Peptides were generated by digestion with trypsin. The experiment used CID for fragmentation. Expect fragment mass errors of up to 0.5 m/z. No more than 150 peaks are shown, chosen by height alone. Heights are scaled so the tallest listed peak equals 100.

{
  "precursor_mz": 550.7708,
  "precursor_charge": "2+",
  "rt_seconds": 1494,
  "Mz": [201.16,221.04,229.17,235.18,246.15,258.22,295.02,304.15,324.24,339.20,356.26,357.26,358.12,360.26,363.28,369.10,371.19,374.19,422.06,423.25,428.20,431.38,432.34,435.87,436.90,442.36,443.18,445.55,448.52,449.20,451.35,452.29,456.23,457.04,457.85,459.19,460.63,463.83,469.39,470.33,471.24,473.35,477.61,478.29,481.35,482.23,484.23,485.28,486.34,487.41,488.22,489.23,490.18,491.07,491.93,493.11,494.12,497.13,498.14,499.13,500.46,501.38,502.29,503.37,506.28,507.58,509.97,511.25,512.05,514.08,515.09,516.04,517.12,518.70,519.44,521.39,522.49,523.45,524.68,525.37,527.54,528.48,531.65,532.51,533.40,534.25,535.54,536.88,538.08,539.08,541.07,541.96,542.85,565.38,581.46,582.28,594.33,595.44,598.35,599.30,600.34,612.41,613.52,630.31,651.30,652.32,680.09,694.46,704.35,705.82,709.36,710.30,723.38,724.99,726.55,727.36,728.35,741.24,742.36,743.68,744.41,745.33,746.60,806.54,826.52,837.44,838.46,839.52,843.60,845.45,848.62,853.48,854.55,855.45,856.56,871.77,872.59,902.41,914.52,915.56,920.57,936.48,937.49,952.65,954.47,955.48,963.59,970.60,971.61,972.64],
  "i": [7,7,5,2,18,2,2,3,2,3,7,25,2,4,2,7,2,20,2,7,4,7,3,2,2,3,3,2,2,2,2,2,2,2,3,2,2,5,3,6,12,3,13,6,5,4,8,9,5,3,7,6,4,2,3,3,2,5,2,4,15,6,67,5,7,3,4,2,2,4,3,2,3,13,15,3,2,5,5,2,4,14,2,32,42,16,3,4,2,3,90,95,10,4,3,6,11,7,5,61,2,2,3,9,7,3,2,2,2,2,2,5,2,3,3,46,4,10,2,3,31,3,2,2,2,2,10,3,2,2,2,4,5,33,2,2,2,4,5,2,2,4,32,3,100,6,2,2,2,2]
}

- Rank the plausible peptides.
  DIQNQQQVQ
Conf.: very high, 99%

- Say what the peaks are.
  y2 = 246.15, y3 = 374.19, y4 = 502.29, y5 = 630.31, y6 = 744.41, b3 = 357.26, b4 = 471.24, b5 = 599.30, b6 = 727.36, b7 = 855.45, b8 = 954.47, y3-H2O = 356.26, y4-NH3 = 485.28, b3-H2O = 339.20, b5-NH3 = 582.28, b6-H2O = 709.36, b6-NH3 = 710.30, b7-H2O = 837.44, b7-NH3 = 838.46, b8-H2O = 936.48, b8-NH3 = 937.49, a2 = 201.16, prec-H2O 2+ = 541.96, b3 M+1 = 358.12, y4 M+1 = 503.37, b5 M+1 = 600.34, b6 M+1 = 728.35, y6 M+1 = 745.33, b7-NH3 M+1 = 839.52, b7 M+1 = 856.56, b8 M+1 = 955.48

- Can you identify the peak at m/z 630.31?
  m/z 630.31 is labelled y5, which refers to the last 5 residues (QQQVQ), charge 1+.

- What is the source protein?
  Zinc-ribbon domain-containing protein (SAMN02745229_02999, A0A1M6AQR2, Butyrivibrio fibrisolvens), residues 5 to 13.

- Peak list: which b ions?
  b3, b4, b5, b6, b7 and b8.

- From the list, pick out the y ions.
  y2, y3, y4, y5 and y6.